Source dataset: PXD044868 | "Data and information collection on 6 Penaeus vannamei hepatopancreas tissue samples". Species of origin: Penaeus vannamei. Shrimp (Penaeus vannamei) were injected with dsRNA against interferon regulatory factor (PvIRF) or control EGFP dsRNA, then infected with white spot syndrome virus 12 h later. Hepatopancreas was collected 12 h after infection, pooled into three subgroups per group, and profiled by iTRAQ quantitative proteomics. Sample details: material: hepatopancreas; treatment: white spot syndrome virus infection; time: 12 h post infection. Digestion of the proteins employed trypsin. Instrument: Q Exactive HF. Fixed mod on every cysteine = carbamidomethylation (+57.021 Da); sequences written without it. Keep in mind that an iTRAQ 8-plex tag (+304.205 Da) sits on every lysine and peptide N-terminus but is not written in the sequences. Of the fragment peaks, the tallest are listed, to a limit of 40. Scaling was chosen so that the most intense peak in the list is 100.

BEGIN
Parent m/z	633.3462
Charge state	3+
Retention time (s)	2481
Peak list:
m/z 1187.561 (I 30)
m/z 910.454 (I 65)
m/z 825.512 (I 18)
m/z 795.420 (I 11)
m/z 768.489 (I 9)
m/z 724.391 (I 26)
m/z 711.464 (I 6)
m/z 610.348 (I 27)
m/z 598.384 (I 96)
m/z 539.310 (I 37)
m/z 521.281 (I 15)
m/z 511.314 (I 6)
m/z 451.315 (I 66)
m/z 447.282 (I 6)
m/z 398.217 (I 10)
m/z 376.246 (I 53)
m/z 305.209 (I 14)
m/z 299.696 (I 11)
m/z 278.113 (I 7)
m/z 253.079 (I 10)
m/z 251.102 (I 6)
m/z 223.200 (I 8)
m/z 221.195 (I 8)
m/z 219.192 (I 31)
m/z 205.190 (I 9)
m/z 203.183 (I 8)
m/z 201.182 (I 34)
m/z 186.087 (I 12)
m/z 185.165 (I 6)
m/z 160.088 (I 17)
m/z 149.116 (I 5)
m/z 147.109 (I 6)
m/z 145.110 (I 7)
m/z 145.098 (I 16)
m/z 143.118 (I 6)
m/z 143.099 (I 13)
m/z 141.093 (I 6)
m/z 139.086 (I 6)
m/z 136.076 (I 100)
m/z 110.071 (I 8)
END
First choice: AYANADYGGIFK (99%)
Modified residues: only the fixed ones
Monoisotopic mass: 1897.0195 Da
Precursor error: -1.4 ppm
Explained intensity: 71%
Precursor neutral mass: 1897.017 Da
Stretches of unproven order: none
Annotation: immonium Y = 136.076; AN internal = 186.087; YGG internal = 278.113; y2++ = 299.696; whole tag = 305.209; b1 = 376.246; y1 = 451.315; a2 = 511.314; b2 = 539.310; y2 = 598.384; b3 = 610.348; y3 = 711.464; b4 = 724.391; y4 = 768.489; b5 = 795.420; y5 = 825.512; b6 = 910.454; b9 = 1187.561